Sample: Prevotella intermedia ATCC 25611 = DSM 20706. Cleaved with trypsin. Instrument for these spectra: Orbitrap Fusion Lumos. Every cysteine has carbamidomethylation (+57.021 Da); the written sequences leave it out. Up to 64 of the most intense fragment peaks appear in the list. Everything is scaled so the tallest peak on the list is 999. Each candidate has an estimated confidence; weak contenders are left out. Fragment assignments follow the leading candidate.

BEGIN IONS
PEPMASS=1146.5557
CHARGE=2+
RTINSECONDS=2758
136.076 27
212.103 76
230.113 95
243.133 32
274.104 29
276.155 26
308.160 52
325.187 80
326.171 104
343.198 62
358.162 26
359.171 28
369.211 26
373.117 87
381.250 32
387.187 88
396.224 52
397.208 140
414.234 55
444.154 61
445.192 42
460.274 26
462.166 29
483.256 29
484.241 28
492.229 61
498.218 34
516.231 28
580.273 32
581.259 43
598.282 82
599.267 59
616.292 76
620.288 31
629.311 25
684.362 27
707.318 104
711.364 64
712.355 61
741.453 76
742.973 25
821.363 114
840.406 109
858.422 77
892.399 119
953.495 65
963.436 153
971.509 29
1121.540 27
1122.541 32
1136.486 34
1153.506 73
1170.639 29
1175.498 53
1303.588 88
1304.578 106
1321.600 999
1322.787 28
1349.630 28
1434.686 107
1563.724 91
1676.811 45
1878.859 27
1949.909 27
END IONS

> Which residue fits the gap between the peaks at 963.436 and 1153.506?
Spacing 190.070 -> tryptophan (W) with oxidation to kynurenine, residue mass 190.074.

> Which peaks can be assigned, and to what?
y2: 276.155
y4: 492.229
y5: 620.288
y6: 707.318
y7: 821.363
y8: 892.399
y9: 963.436
y10: 1153.506
y12: 1321.600
y13: 1434.686
y14: 1563.724
y15: 1676.811
y17: 1878.859
y18: 1949.909
b2: 230.113
b3: 343.198
b4: 414.234
b6: 616.292
b8: 858.422
b9: 971.509
y3-H2O: 387.187
y10-NH3: 1136.486
y12-H2O: 1303.588
y12-NH3: 1304.578
b2-H2O: 212.103
b3-H2O: 325.187
b3-NH3: 326.171
b4-H2O: 396.224
b4-NH3: 397.208
b5-H2O: 483.256
b5-NH3: 484.241
b6-H2O: 598.282
b6-NH3: 599.267
b7-H2O: 711.364
b7-NH3: 712.355
b8-H2O: 840.406
b9-H2O: 953.495
internal IE: 243.133
internal ASD: 274.104
internal DIE: 358.162
internal PAW[Trp->Kynurenin]: 359.171
internal SDIE: 445.192

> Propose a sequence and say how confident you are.
QTLASDIEIPAW[Trp->Kynurenin]AANSQSEEK
Est. probability: 0.90

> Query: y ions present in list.
y2, y4, y5, y6, y7, y8, y9, y10, y12, y13, y14, y15, y17 and y18.

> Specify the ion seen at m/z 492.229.
The ion at m/z 492.229 is y4, corresponding to the last 4 residues (SEEK), charge 1+.